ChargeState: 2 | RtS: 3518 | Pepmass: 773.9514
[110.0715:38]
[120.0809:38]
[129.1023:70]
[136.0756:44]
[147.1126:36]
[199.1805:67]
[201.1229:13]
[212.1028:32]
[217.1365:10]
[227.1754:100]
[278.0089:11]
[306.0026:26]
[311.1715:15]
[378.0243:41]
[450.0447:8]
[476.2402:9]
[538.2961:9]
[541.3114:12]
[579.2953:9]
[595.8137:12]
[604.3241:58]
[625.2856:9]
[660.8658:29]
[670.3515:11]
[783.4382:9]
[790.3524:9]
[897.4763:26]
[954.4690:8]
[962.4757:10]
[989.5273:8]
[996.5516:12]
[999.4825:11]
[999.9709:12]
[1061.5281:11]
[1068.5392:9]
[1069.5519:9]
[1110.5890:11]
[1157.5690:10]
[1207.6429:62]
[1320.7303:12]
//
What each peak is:
immonium H	110.0715
y1-H2O	129.1023
y1	147.1126
a2	199.1805
PN internal	212.1028
b2	227.1754
PNV internal	311.1715
PNVNL internal	538.2961
y5	541.3114
y11-NH3++	595.8137
y11++	604.3241
y12++	660.8658
y6	670.3515
y7	783.4382
y8	897.4763
y9	996.5516
y10	1110.5890
y11	1207.6429
y12	1320.7303
Sequence: IILPNVNLESAHVK, secure
Mods: none
Theoretical neutral mass: 1545.8879 Da
Error: +0.2 ppm
Intensity explained: 66%
Bond coverage: 9 of 13
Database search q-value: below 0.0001
From protein: Probable JmjC domain-containing histone demethylation protein 2C (Jmjd1c, Q69ZK6)
Location: 1164-1177
Taxon: Mus musculus
Order not shown by the fragments: S10-V13

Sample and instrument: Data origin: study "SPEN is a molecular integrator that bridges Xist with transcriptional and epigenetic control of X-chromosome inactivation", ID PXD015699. The sample was obtained from Mus musculus. Sample details: material: nuclear extract; extract: GFP-trap immunoprecipitate. The protein sample was treated with trypsin for digestion. Fragment spectra were generated by HCD and measured on Q Exactive HF-X.